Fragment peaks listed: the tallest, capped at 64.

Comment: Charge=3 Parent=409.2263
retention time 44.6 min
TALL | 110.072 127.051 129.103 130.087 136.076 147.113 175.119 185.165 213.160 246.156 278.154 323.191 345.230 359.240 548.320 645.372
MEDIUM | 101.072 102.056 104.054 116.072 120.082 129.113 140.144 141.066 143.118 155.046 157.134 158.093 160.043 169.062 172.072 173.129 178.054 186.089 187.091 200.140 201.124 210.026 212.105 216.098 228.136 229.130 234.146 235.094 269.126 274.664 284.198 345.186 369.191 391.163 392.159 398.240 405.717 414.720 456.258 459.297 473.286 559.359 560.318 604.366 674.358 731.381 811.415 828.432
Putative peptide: VLANPGNSQVAR (secure, 99%)
Molecular formula: C51H88N18O17
Calculated mass: 1224.6575 Da
Error: -0.3 ppm
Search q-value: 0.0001
Residues whose order the peaks leave open: V1-L2
Assigned peaks:
- Imm-Q, 101.072
- Imm-R, 129.113
- y1-NH3, 158.093
- y1, 175.119
- a2, 185.165
- b2, 213.160
- y2-NH3, 229.130
- y2, 246.156
- internal-NPG, 269.126
- b3, 284.198
- y3, 345.230
- b4, 398.240
- y8-H2O++, 405.717
- y8++, 414.720
- y4-NH3, 456.258
- y4, 473.286
- y5, 560.318
- y6, 674.358
- y7, 731.381
- y8-NH3, 811.415
- y8, 828.432

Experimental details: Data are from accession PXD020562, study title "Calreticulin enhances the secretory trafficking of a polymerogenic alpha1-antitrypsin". organism=Homo sapiens. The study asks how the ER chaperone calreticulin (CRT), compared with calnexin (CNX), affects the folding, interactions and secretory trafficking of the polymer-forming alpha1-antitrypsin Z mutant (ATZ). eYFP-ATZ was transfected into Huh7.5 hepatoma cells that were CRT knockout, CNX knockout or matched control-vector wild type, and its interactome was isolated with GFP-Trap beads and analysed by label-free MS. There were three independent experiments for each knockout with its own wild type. Conditions of this sample: strain: Huh7.5; material: hepatoma cells; treatment: transfected with eYFP-ATZ; extract: GFP-Trap pull-down of eYFP-ATZ. Protein digestion was performed with trypsin. Ions fragmented via HCD.